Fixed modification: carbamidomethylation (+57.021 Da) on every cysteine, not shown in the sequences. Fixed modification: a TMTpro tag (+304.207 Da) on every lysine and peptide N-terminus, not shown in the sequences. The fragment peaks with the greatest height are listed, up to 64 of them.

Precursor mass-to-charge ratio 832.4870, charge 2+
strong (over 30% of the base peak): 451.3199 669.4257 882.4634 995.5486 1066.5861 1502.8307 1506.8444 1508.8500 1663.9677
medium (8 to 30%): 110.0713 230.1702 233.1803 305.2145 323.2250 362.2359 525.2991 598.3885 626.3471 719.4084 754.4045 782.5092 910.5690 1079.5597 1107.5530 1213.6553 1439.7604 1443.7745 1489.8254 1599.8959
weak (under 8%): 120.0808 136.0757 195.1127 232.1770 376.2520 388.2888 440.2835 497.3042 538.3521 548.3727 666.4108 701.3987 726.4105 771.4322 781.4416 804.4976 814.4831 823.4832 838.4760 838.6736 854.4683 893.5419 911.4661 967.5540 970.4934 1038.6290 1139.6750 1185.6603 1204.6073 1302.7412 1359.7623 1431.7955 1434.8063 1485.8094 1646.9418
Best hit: GYTQQLAFK [near certain]
Mods: only the fixed ones
Molecular formula: C65[13C]14H124N14[15N]4O20
Calculated mass: 1662.9590 Da
Error: +0.2 ppm
Bond coverage: 8 of 8
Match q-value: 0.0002
From protein: Complement C3 (C3, P01026)
Neutral mass: 1662.959 Da
Labelled peaks: {"1663.9677": "p", "882.4634": "b5", "451.3199": "y1", "1066.5861": "b7", "995.5486": "b6", "669.4257": "y3", "598.3885": "y2", "754.4045": "b4", "1213.6553": "b8", "305.2145": "tag ion", "782.5092": "y4", "525.2991": "b2", "626.3471": "b3", "362.2359": "b1", "910.5690": "y5", "1139.6750": "y7", "854.4683": "a5", "136.0757": "imm. Y", "1038.6290": "y6", "497.3042": "a2", "967.5540": "a6", "893.5419": "y5-NH3", "726.4105": "a4", "1185.6603": "a8", "823.4832": "p-H2O^2", "120.0808": "imm. F", "1302.7412": "y8"}

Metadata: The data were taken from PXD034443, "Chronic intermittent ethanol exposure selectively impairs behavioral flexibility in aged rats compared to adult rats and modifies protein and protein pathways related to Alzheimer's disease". The sample was obtained from Rattus norvegicus. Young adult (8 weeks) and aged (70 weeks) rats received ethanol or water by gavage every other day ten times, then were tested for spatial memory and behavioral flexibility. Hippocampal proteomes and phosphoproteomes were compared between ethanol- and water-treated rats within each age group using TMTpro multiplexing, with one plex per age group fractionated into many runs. The sample: material: hippocampus; time: young adult (8 weeks old at start); tmt mix: ethanol gavage and water gavage rats; fraction: 13. The sample was digested using trypsin. Data were collected on Q Exactive HF.